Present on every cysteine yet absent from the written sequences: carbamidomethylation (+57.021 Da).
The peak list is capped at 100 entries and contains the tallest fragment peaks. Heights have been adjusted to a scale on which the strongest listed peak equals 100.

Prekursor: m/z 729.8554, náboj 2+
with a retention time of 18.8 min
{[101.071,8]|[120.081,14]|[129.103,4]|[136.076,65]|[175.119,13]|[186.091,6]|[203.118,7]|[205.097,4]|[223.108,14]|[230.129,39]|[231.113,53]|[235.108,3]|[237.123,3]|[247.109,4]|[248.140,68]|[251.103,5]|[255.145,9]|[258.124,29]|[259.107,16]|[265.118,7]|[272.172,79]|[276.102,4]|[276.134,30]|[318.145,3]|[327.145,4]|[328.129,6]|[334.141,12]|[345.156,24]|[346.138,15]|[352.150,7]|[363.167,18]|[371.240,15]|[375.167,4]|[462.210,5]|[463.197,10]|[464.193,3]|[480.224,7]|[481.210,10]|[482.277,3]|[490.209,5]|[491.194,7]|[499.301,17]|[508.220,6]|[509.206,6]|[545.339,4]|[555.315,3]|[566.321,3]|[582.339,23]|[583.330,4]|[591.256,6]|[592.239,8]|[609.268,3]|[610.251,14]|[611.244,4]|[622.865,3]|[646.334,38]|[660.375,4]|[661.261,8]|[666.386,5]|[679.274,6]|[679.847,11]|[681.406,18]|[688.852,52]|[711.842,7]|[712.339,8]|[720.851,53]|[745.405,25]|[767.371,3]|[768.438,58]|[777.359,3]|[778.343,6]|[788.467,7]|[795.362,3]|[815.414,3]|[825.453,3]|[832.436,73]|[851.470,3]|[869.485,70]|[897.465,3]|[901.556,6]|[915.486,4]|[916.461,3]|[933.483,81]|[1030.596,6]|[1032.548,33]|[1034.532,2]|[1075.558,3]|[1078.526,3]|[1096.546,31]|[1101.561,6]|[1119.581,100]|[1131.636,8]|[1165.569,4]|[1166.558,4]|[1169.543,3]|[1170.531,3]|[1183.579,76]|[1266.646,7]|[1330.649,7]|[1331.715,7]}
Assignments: y1 +R (175.12) | y2 +P (272.17) | y3 +V (371.24) | y4 +Q (499.30) | y5 +M(ox) (646.33) | y6 +V (745.41) | y7 +S (832.44) | y8 +T (933.48) | y9 +Y (1096.55) | y10 +S (1183.58) | y11 +F (1330.65) | b2 +QF (276.13) | b3 +S (363.17) | y2-NH3 (255.15) | y4-NH3 (482.28) | y5-CH4SO (582.34) | y6-CH4SO (681.41) | y7-CH4SO (768.44) | y7-NH3 (815.41) | y8-CH4SO (869.49) | y8-NH3 (916.46) | y9-CH4SO (1032.55) | y10-CH4SO (1119.58) | y10-H2O (1165.57) | y10-NH3 (1166.56) | y11-CH4SO (1266.65) | b2-H2O (258.12) | b2-NH3 (259.11) | b3-H2O (345.16) | b3-NH3 (346.14) | b4-H2O (508.22) | b4-NH3 (509.21) | b5-H2O (609.27) | b5-NH3 (610.25) | b7-H2O (795.36) | a1 (101.07) | a2 (248.14) | prec-H2O^2+ (720.85) | int SY-CO (223.11) | int FS (235.11) | int YT-CO (237.12) | int VM(ox) (247.11) | int SY (251.10) | int YT (265.12) | int M(ox)Q (276.10) | int SVM(ox) (334.14) | int SYT (352.15) | int VM(ox)Q (375.17) | immonium F (120.08) | immonium Y (136.08)
Peptide call: QFSYTSVM(ox)QVPR
How sure: 99%
Chemical formula: C64H99N17O20S; Calculated mass: 1457.6973 Da; Matched intensity: 76%; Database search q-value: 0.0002; From protein: Large ribosomal subunit protein uL5 (rplE, Q9KNZ6); Measured neutral mass: 1457.696 Da; Order not fixed by the main ion series: none

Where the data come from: The sample was obtained from Vibrio cholerae O1 biovar El Tor str. N16961. Conditions of this sample: strain: N16961; material: membrane fraction; fraction: gel band 10. Digested with trypsin. For these measurements the instrument was Orbitrap Fusion Lumos.